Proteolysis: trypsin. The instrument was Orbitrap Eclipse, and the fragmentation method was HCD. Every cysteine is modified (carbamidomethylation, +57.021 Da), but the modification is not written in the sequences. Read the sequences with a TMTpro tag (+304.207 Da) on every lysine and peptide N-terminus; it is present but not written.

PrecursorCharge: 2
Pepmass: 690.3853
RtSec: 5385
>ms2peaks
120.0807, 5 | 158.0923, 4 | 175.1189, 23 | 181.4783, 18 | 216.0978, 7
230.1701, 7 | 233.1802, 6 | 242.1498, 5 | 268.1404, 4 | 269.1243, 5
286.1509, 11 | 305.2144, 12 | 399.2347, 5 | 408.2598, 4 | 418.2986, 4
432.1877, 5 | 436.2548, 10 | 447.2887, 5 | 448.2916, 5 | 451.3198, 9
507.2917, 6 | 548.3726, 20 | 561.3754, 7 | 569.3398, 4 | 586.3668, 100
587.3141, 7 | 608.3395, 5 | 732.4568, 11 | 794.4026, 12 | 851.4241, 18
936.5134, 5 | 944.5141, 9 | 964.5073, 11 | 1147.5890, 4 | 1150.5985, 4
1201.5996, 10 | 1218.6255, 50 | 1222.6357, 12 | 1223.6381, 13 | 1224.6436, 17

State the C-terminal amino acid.
Arginine, i.e. R.

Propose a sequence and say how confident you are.
#1 MATADGLIQR, confident

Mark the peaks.
175.1189 (y1), 586.3668 (y5), 944.5141 (y9), 436.2548 (b1), 507.2917 (b2), 608.3395 (b3), 794.4026 (b5), 851.4241 (b6), 964.5073 (b7), 158.0923 (y1-NH3), 286.1509 (y2-NH3), 399.2347 (y3-NH3), 569.3398 (y5-NH3), 408.2598 (a1), 936.5134 (a7), 242.1498 (int IQ), 305.2144 (cleaved tag)